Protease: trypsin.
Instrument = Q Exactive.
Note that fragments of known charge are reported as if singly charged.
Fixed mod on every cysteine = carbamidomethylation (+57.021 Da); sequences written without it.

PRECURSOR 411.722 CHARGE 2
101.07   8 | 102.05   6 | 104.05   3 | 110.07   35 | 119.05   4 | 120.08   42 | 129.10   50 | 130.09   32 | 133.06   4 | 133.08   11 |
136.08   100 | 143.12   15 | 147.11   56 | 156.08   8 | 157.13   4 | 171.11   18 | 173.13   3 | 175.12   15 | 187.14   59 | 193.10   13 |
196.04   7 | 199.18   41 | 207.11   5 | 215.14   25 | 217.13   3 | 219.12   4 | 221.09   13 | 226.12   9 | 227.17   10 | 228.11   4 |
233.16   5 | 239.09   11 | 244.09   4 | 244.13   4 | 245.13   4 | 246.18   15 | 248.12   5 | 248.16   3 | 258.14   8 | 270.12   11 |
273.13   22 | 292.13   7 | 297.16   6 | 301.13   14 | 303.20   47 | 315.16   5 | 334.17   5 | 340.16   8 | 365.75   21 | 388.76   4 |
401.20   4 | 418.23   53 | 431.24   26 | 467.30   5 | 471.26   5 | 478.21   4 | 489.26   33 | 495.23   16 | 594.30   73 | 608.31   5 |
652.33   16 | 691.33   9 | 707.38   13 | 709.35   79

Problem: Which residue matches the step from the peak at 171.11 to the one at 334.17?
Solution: The step is 163.06; tyrosine (Y) has residue mass 163.06 and matches it.

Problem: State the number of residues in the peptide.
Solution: 8 residues long.

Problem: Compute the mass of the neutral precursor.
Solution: 821.429 Da = 2 × (m/z − 1.00728).

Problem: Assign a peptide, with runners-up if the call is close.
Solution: IGYAN(deam)GVK
Certainty: 0.99
Not ruled out: none in contention

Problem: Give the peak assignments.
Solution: 147.11: y(1); 246.18: y(2); 303.20: y(3); 418.23: y(4); 489.26: y(5); 652.33: y(6); 709.35: y(7); 171.11: b(2); 334.17: b(3); 129.10: y(1)-H2O; 130.09: y(1)-NH3; 401.20: y(4)-NH3; 143.12: a(2); 193.10: internal-GY-CO; 221.09: internal-GY; 244.09: internal-AN(deam)G; 292.13: internal-GYA; 136.08: imm(Y)

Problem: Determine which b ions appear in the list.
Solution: b2 and b3.

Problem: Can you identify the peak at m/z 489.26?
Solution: The ion y(5) accounts for m/z 489.26: the last 5 residues (ANGVK), charge 1+.